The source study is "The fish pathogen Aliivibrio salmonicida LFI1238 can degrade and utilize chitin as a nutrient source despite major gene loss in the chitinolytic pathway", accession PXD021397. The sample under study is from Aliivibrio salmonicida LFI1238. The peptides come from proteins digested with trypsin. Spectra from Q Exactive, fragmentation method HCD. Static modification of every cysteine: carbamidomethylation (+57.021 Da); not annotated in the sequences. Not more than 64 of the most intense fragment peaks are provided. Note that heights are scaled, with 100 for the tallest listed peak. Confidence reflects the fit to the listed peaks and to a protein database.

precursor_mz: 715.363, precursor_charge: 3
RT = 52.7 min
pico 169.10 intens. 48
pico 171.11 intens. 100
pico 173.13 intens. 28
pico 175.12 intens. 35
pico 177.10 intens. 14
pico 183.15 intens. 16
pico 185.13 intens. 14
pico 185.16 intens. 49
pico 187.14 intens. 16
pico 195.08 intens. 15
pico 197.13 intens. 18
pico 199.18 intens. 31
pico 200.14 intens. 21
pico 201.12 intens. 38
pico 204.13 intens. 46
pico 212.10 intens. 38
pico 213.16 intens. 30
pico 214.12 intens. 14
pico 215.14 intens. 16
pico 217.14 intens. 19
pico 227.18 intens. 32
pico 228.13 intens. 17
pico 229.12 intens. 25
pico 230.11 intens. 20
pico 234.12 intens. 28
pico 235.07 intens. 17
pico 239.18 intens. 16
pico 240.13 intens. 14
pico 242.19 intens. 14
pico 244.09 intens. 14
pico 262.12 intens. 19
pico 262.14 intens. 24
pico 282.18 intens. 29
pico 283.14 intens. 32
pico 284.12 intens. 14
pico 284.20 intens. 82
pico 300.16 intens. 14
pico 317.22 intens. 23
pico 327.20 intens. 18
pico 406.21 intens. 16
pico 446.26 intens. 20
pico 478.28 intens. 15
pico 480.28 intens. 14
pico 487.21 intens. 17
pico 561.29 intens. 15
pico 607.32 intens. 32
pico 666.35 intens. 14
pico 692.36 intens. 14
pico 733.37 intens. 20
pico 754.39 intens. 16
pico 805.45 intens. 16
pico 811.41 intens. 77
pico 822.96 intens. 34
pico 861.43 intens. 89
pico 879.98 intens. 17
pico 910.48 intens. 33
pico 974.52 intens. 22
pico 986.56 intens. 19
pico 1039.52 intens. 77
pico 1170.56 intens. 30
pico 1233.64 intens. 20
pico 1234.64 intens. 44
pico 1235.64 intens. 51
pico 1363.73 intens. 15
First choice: HGVLAEFGVEMIGATADAIDK
Reliability: 99%
Formula: C94H150N24O31S
Monoisotopic mass: 2143.0620 Da
Share of listed intensity explained: 36%
Backbone bonds with an ion: 12 of 20
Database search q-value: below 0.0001
Source protein: Carbamoyl phosphate synthase large chain (carB, B6END0)
Residues: 105-125
Taxon: Aliivibrio salmonicida
Measured neutral mass: 2143.067 Da
Order not fixed by the main ion series: H1-A5, G13-A14, T15-A16, A18-I19, D20-K21
Peak identities: y9 861.43, int. VLA 284.20, b10 1039.52, b8 811.41, int. GAT-H2O 212.10, b9 910.48, b6 607.32, b11 1170.56, y2 262.14, y10 974.52, y7 733.37, y4 446.26, int. GAT 230.11, b7 754.39, b8++ 406.21, y5 561.29, b5 478.28, int. DAI 300.16